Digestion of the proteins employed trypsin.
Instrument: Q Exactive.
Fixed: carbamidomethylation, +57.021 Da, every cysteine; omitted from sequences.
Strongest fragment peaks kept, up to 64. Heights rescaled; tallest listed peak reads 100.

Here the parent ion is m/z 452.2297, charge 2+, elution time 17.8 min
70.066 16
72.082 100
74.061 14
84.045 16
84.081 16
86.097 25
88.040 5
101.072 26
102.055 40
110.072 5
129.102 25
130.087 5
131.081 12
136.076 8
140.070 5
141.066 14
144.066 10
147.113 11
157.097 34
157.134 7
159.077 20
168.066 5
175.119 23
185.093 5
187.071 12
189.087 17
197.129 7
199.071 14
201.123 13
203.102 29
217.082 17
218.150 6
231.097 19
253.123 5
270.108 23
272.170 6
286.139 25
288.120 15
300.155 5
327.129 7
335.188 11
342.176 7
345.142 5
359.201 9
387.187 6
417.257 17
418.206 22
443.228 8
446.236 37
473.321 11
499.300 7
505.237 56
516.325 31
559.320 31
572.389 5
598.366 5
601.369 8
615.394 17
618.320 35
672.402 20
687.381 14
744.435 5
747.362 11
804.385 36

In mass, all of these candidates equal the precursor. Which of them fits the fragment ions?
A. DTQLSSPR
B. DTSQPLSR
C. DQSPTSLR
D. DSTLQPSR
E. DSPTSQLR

The answer is DTQLSSPR, option A.

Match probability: 0.99
Assignments: 175.119 is y1, 272.170 is y2, 359.201 is y3, 446.236 is y4, 559.320 is y5, 687.381 is y6, 217.082 is b2, 345.142 is b3, 342.176 is y3-NH3, 335.188 is y6-H2O(2+), 199.071 is b2-H2O, 327.129 is b3-H2O, 88.040 is a1, 189.087 is a2, 443.228 is precursor-H2O(2+), 70.066 is Imm-P, 74.061 is Imm-T, 84.045 is Imm-Q-NH3, 86.097 is Imm-L/I, 101.072 is Imm-Q